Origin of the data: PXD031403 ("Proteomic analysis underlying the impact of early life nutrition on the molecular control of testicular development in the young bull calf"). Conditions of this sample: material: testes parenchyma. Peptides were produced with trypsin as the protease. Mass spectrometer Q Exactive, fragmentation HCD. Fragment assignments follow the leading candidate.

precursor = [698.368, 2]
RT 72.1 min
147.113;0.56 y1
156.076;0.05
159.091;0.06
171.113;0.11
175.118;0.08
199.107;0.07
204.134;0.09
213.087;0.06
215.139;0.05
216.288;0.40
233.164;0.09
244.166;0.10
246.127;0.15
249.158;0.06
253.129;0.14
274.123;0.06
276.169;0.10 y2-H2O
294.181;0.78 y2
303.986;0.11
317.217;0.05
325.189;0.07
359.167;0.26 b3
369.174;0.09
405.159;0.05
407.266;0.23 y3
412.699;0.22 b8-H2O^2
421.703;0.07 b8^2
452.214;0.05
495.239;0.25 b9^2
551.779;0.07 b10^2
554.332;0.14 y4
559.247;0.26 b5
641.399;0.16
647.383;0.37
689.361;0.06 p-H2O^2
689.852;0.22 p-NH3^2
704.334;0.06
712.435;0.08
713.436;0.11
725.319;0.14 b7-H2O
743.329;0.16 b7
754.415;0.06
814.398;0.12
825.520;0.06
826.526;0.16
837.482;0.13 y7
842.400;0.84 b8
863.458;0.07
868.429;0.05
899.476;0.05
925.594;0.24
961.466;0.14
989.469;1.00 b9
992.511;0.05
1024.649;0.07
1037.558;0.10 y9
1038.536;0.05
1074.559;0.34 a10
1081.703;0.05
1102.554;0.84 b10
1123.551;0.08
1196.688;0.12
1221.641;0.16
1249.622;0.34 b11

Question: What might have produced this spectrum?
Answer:
1. RSDAEPSVFLFK [0.99]

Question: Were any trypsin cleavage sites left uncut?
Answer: 1 in total, after R1.

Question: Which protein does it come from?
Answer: IGK protein (IGK, Q05B55), residues 133 to 144.